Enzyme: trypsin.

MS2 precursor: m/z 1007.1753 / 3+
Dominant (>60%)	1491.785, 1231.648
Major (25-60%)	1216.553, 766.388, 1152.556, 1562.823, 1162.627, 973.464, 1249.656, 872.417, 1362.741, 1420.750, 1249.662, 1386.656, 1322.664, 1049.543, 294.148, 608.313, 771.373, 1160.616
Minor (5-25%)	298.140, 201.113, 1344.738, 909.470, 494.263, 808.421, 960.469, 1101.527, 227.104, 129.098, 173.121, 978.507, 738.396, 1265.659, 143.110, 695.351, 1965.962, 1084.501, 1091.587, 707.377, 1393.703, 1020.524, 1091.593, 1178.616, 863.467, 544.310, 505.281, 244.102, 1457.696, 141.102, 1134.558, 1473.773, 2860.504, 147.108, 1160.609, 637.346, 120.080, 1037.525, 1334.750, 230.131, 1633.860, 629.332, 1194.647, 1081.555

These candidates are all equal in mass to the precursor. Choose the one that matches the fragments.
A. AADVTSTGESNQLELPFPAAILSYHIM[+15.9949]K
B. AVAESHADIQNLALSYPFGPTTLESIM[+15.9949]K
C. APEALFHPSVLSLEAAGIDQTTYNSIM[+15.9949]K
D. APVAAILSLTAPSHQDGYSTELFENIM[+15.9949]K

C; APEALFHPSVLSLEAAGIDQTTYNSIM[+15.9949]K.

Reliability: confident
Explained peaks: 120.080 [F immonium]; 141.102 [a_2]; 227.104 [int PE]; 294.148 [y_2]; 298.140 [b_3]; 494.263 [y_4]; 544.310 [y_5-CH4SO]; 608.313 [y_5]; 629.332 [b_6]; 695.351 [int PEALFH]; 707.377 [y_6-CH4SO]; 738.396 [a_7]; 766.388 [b_7]; 771.373 [y_6]; 808.421 [b_16-H2O 2+]; 872.417 [y_7]; 909.470 [y_8-CH4SO]; 973.464 [y_8]; 1037.525 [y_9-CH4SO]; 1049.543 [b_10]; 1084.501 [y_9-NH3]; 1101.527 [y_9]; 1152.556 [y_10-CH4SO]; 1162.627 [b_11]; 1216.553 [y_10]; 1231.648 [b_12-H2O]; 1249.656 [b_12]; 1322.664 [y_12-CH4SO]; 1334.750 [a_13]; 1344.738 [b_13-H2O]; 1362.741 [b_13]; 1386.656 [y_12]; 1393.703 [y_13-CH4SO]; 1457.696 [y_13]; 1473.773 [b_14-H2O]; 1491.785 [b_14]; 1562.823 [b_15]; 1633.860 [b_16]